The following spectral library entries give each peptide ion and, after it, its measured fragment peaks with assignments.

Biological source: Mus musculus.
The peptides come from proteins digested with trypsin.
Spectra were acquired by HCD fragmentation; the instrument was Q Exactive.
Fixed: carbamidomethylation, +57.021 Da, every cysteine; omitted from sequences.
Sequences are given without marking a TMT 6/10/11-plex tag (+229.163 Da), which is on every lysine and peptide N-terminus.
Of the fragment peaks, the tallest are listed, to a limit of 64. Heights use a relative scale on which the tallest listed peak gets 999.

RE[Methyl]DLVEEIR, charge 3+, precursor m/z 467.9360
102.056 ... 107 Imm-E
110.072 ... 55
112.087 ... 75 Imm-R-NH3
114.092 ... 18
115.087 ... 47
116.071 ... 125
149.023 ... 31
156.113 ... 63
158.093 ... 137 y1-NH3
158.118 ... 36
172.629 ... 40
175.119 ... 429 y1
185.165 ... 35 int(LV-CO)
193.640 ... 198 b1^2
197.129 ... 15
201.124 ... 32 int(DL-CO)
202.108 ... 49
202.645 ... 52
213.160 ... 16 int(LV)
229.119 ... 50 int(DL)
230.171 ... 109 tag ion
241.082 ... 32 int(E[Methyl]D-H2O)
251.047 ... 133
251.171 ... 100
253.166 ... 36
256.655 ... 17 b2-NH3^2
259.093 ... 54 int(E[Methyl]D)
265.169 ... 29 b2^2
271.177 ... 93 y2-NH3
274.174 ... 16
286.690 ... 316
288.203 ... 566 y2
293.158 ... 16
322.181 ... 16
322.682 ... 999 b3^2
344.250 ... 37
348.878 ... 19
369.246 ... 78
376.276 ... 44
379.224 ... 74 b4^2
386.271 ... 16 b1
399.236 ... 18 y3-H2O
414.761 ... 98
417.246 ... 77 y3
428.760 ... 96 b5^2
470.253 ... 33
472.298 ... 16
479.283 ... 77
493.280 ... 179 b6^2
512.304 ... 54 b2-NH3
528.279 ... 37 y4-H2O
543.803 ... 41
544.306 ... 45
546.290 ... 170 y4
557.802 ... 47 b7^2
558.303 ... 58 b7^2+i
627.331 ... 286 b3-NH3
644.357 ... 59 b3
645.358 ... 107 y5
740.417 ... 86 b4-NH3
757.438 ... 36 b4
758.443 ... 126 y6
985.551 ... 17 b6
986.549 ... 30
Confidence: strong, 90%

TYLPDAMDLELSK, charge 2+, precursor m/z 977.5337
136.076 ... 32 Imm-Y
158.092 ... 45
173.150 ... 65
175.119 ... 159
175.156 ... 43
176.160 ... 105
186.153 ... 72
188.160 ... 111
201.124 ... 36
229.166 ... 32
230.170 ... 999 tag ion
242.113 ... 34
248.181 ... 40
273.213 ... 84
287.192 ... 64
289.207 ... 37
303.223 ... 85 a1
313.207 ... 52
317.203 ... 66
331.218 ... 253 b1
343.255 ... 38
345.197 ... 264
376.276 ... 306 y1
418.250 ... 104
446.245 ... 154
450.256 ... 47
456.338 ... 36
463.272 ... 96
463.308 ... 119 y2
466.287 ... 124 a2
476.271 ... 60 b2-H2O
494.282 ... 377 b2
503.267 ... 41
504.335 ... 84
547.292 ... 89
576.393 ... 104 y3
579.371 ... 104 a3
607.365 ... 232 b3
617.418 ... 180
630.328 ... 42
648.341 ... 71
703.413 ... 35
705.360 ... 36
731.378 ... 83
749.388 ... 92
802.478 ... 208
818.519 ... 95 y5
819.446 ... 94 b5
830.448 ... 39
848.456 ... 61
861.488 ... 44
865.483 ... 54
866.373 ... 226
917.505 ... 53
956.003 ... 34
969.013 ... 36 precursor-NH3^2
979.455 ... 64
1135.632 ... 43 y8
1151.543 ... 34
1152.549 ... 37
1153.552 ... 48
1336.613 ... 56
1347.701 ... 68 y10
1797.896 ... 40
Confidence: very strong, 99%

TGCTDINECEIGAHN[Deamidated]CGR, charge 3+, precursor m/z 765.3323
102.055 ... 73 Imm-E
110.072 ... 364 Imm-H
116.017 ... 61
133.043 ... 73 Imm-C(cam)
136.076 ... 66
156.077 ... 53
158.092 ... 59 y1-NH3
158.118 ... 116
175.119 ... 208 y1
181.061 ... 57
184.133 ... 31
188.128 ... 122
199.072 ... 61 int(TD-H2O)
217.082 ... 51 int(TD)
226.082 ... 85 int(NE-H2O)
230.170 ... 466 tag ion
232.140 ... 56 y2
244.093 ... 89 int(NE)
248.181 ... 30
253.093 ... 31 int(HN[Deamidated])
270.652 ... 98
272.070 ... 55 int(EC-H2O)
290.080 ... 86 int(EC)
322.632 ... 95 y5^2
331.218 ... 50 b1
333.166 ... 77
358.228 ... 51
375.144 ... 59 y3-NH3
375.249 ... 73
376.276 ... 168
377.192 ... 109
386.661 ... 75 y7^2
388.240 ... 56 b2
392.171 ... 999 y3
394.169 ... 69
433.732 ... 95
443.203 ... 50 y8^2
457.263 ... 45
461.193 ... 30
490.172 ... 52 y4-NH3
505.298 ... 63
507.198 ... 468 y4
534.345 ... 74
547.788 ... 83
548.266 ... 136 b3
560.761 ... 61
576.340 ... 77
644.257 ... 106 y5
649.315 ... 63 b4
690.312 ... 84
712.396 ... 109
712.881 ... 31
713.382 ... 80
717.469 ... 58
725.872 ... 61
745.734 ... 136
759.870 ... 83
772.316 ... 166 y7
849.433 ... 75 a6
877.431 ... 194 b6
885.398 ... 99 y8
991.472 ... 123 b7
1040.540 ... 108
1120.514 ... 60 b8
Confidence: very strong, 99%